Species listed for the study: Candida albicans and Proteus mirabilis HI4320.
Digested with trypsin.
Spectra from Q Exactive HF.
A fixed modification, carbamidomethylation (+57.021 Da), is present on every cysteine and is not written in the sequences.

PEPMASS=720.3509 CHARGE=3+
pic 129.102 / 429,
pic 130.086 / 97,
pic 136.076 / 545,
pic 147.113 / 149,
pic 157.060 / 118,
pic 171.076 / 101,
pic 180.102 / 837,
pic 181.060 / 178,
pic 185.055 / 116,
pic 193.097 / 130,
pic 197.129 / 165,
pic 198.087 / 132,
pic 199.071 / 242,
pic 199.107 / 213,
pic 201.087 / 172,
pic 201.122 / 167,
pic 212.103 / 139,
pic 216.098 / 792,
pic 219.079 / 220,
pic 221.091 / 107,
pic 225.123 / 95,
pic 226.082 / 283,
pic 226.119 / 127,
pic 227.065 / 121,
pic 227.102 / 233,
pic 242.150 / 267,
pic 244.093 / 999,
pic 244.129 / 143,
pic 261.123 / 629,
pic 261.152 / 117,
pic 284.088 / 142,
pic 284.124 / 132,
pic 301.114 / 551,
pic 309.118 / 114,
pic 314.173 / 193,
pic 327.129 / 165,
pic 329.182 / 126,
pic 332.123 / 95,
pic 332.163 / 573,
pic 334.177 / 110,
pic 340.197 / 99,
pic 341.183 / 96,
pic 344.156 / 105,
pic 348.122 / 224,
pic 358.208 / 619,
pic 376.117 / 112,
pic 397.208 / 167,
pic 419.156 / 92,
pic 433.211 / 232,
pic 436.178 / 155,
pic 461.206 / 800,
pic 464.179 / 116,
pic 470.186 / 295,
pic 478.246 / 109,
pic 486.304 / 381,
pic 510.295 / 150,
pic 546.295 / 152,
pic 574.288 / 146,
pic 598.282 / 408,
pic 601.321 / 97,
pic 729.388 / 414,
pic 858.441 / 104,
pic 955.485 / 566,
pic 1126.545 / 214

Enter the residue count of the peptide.
It contains 20 residues.

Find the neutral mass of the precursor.
(m/z − 1.00728) × 3 = 2158.031 Da.

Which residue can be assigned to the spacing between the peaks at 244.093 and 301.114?
Gap of 57.021 observed, consistent with residue mass 57.021 for glycine (G).

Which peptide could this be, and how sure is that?
NEGYLQSQLGNPEGADKPNK, probability 99%

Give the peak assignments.
y1 = 147.11; y2 = 261.15; y3 = 358.21; y4 = 486.30; y7 = 729.39; y8 = 858.44; y9 = 955.49; y9^2 = 478.25; y11 = 1126.55; b2 = 244.09; b3 = 301.11; b4 = 464.18; y1-H2O = 129.10; y1-NH3 = 130.09; y2-NH3 = 244.13; y3-H2O = 340.20; y3-NH3 = 341.18; b2-H2O = 226.08; b2-NH3 = 227.07; b3-NH3 = 284.09; a2 = 216.10; int(GY-CO) = 193.10; int(PE-CO) = 199.11; int(NP) = 212.10; int(GY) = 221.09; int(PE) = 227.10; int(LQ) = 242.15; int(PEG) = 284.12; int(LQS) = 329.18; int(GYL) = 334.18; int(QSQ) = 344.16; int(PEGAD) = 470.19; int(PEGADK) = 598.28; imm Y = 136.08

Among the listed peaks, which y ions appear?
y1, y2, y3, y4, y7, y8, y9 and y11.

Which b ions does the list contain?
b2, b3 and b4.

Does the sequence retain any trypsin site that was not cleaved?
No missed sites.

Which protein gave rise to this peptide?
Fructose-bisphosphate aldolase (fbaA, B4EUH9, Proteus mirabilis), residues 307 to 326.